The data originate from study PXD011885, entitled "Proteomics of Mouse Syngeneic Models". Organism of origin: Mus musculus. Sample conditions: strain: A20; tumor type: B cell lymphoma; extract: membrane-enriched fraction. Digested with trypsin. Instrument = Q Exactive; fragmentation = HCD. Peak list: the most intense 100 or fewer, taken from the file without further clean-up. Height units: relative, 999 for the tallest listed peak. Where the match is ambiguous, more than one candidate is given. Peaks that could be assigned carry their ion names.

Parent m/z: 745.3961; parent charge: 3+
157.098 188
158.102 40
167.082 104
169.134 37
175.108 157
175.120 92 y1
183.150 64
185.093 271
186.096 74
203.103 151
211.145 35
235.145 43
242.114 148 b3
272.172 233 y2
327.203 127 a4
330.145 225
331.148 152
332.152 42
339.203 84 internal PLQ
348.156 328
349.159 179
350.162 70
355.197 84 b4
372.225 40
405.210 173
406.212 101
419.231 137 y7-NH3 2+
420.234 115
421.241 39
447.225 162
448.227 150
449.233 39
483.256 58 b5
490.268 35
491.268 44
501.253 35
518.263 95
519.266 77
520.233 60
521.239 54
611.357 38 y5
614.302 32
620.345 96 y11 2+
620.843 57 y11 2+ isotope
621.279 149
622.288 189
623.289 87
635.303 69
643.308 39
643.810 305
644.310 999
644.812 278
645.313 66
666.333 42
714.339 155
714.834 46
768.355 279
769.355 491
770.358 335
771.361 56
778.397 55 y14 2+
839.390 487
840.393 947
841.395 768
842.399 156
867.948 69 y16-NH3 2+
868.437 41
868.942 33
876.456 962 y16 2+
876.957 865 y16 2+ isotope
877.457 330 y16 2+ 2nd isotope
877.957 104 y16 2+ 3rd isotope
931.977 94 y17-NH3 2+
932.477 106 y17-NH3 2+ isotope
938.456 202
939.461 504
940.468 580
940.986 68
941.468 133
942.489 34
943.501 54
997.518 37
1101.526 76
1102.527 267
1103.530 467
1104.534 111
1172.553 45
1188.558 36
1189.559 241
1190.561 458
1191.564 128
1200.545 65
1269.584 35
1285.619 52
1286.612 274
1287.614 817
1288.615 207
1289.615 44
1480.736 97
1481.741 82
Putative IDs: {"SGPLQPVNSDSALNSRPLEPR": "high, 98%"}
PTMs: none
Chemical formula: C94H156N30O33
Theoretical neutral mass: 2233.1451 Da
Precursor mass error: +9.6 ppm
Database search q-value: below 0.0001